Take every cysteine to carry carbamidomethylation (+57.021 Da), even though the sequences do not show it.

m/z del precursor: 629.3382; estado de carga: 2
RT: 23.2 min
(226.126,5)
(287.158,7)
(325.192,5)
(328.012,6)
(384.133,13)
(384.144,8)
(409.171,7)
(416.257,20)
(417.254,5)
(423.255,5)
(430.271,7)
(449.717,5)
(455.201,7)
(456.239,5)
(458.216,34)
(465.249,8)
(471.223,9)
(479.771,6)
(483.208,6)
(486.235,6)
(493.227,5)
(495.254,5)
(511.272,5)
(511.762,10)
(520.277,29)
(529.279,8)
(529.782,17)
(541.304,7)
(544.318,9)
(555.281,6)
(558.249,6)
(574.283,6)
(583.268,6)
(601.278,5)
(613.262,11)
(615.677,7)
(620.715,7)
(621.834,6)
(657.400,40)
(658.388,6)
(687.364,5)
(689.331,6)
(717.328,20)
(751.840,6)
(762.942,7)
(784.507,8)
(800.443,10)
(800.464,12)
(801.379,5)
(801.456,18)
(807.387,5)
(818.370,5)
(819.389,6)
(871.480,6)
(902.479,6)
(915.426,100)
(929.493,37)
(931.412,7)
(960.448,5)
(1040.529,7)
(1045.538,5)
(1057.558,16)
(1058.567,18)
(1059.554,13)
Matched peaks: {"657.400": "y5", "929.493": "y7", "458.216": "b4", "520.277": "y8-H2O^2+", "416.257": "y3", "1058.567": "y8 13C", "1057.558": "y8", "800.464": "y6", "544.318": "y4", "465.249": "y7^2+", "529.279": "y8^2+", "1040.529": "y8-NH3", "583.268": "b5-H2O", "456.239": "y7-H2O^2+", "601.278": "b5"}
Possible sequences:
- SIQEE[Methyl]LQQLR - good, 85%
Calculated monoisotopic mass: 1256.6725 Da
Mass error: -8.4 ppm
Intensity explained: 36%
Bonds covered: 6 of 9
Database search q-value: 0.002
Organism: Homo sapiens
Neutral mass: 1256.662 Da
Stretches of unproven order: S1-I2, Q8-R10

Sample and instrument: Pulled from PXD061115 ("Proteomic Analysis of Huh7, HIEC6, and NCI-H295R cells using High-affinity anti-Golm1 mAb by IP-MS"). Source organism: Homo sapiens. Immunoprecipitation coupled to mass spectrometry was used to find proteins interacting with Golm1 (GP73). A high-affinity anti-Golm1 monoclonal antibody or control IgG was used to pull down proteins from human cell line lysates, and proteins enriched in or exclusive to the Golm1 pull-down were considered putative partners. Recorded for this sample: strain: HIEC-6; treatment: control IgG pull-down; extract: immunoprecipitation. Proteins were digested with trypsin. Analysis was carried out on Bruker Daltonics timsTOF series.